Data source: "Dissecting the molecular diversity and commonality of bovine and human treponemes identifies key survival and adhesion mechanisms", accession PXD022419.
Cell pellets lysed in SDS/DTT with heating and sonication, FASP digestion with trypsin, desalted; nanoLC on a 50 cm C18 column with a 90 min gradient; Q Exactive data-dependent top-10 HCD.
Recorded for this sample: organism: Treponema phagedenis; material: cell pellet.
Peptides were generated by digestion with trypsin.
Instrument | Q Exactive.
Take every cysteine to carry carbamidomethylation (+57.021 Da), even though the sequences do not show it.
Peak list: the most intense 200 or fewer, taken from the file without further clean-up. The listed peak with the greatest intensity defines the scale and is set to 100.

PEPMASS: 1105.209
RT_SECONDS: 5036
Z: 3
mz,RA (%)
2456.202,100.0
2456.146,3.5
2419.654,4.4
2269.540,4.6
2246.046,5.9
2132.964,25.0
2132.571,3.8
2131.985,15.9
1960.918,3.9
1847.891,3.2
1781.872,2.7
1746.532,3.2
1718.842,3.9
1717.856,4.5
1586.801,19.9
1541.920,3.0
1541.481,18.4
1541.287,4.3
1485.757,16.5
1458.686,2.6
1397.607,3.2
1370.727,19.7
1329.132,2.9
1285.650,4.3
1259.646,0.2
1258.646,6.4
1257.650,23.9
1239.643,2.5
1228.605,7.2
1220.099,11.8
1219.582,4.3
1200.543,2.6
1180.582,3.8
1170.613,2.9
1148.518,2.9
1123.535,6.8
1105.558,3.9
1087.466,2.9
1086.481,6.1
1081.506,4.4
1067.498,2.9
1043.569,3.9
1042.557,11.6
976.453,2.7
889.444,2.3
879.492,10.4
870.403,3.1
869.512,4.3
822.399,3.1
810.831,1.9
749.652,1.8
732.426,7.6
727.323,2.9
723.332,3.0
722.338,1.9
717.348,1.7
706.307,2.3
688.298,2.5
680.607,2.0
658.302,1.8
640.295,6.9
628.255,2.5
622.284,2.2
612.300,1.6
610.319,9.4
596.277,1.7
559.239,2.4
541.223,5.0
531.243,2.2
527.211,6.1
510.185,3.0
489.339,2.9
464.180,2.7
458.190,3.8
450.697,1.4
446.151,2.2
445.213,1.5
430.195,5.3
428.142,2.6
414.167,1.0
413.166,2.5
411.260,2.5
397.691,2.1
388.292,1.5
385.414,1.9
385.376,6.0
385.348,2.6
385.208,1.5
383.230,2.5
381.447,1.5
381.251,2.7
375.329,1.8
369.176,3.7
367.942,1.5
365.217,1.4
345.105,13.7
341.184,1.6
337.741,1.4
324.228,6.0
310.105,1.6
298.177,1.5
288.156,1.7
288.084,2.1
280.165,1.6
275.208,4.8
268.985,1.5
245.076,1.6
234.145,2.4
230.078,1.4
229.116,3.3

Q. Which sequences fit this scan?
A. GDGDLTVSLPLIGNDEMTDLSQYFNETIKK
ID confidence: 99%

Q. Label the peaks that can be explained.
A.
| m/z | ion |
|---|---|
| 230.078 | b(3) |
| 245.076 | int DE |
| 275.208 | y(2) |
| 280.165 | int SLP-H2O |
| 288.084 | int DGD |
| 288.156 | int TVS |
| 298.177 | int SLP |
| 324.228 | int LPL |
| 345.105 | b(4) |
| 381.251 | int PLIG |
| 388.292 | y(3) |
| 411.260 | int SLPL |
| 430.195 | a(5) |
| 458.190 | b(5) |
| 489.339 | y(4) |
| 531.243 | a(6) |
| 541.223 | b(6)-H2O |
| 559.239 | b(6) |
| 610.319 | int PLIGND |
| 640.295 | b(7)-H2O |
| 658.302 | b(7) |
| 727.323 | b(8)-H2O |
| 732.426 | y(6) |
| 879.492 | y(7) |
| 1042.557 | y(8) |
| 1043.569 | y(8) iso1 |
| 1123.535 | y(19)^2 |
| 1170.613 | y(9) |
| 1219.582 | y(21)-H2O^2 |
| 1220.099 | y(21)-NH3^2 |
| 1228.605 | y(21)^2 |
| 1239.643 | y(10)-H2O |
| 1257.650 | y(10) |
| 1258.646 | y(10) iso1 |
| 1259.646 | y(10) iso2 |
| 1370.727 | y(11) |
| 1485.757 | y(12) |
| 1586.801 | y(13) |
| 1717.856 | y(14) |
| 2132.964 | y(18) |
| 2246.046 | y(19) |
| 2456.202 | y(21) |

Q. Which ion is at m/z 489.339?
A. m/z: 489.339 | Ion: y(4) | Description: the last 4 residues (TIKK), charge 1+